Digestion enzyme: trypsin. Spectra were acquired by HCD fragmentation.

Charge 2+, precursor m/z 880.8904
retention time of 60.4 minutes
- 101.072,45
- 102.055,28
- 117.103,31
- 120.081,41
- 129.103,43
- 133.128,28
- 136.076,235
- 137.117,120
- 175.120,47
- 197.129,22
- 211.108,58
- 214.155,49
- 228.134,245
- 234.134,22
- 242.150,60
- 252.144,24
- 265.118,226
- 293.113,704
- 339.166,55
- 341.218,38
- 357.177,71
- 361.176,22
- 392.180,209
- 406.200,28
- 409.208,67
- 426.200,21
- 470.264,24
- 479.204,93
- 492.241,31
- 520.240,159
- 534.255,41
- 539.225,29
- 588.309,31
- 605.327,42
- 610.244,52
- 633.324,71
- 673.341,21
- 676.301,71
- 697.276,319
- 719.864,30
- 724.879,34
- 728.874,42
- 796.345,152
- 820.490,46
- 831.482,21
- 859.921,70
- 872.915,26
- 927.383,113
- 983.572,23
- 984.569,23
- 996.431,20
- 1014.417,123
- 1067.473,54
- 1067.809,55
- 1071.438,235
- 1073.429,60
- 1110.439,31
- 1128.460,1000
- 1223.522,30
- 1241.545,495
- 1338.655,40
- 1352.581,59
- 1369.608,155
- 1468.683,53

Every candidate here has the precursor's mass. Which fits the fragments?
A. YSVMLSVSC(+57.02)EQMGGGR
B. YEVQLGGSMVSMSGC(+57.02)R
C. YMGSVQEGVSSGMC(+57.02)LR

Answer: B (YEVQLGGSMVSMSGC(+57.02)R).

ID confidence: 99%
Matched peaks: 175.120 (y1), 479.204 (y4), 610.244 (y5), 697.276 (y6), 796.345 (y7), 927.383 (y8), 1014.417 (y9), 1071.438 (y10), 1128.460 (y11), 1241.545 (y12), 1468.683 (y14), 293.113 (b2), 392.180 (b3), 520.240 (b4), 633.324 (b5), 1369.608 (b13), 1223.522 (y12-H2O), 676.301 (y13-H2O^2), 1352.581 (b13-NH3), 265.118 (a2), 605.327 (a5), 214.155 (internal QL-CO), 228.134 (internal VQ), 242.150 (internal QL), 339.166 (internal EVQ-H2O), 341.218 (internal VQL), 357.177 (internal EVQ), 470.264 (internal EVQL), 101.072 (Imm-Q), 102.055 (Imm-E), 136.076 (Imm-Y)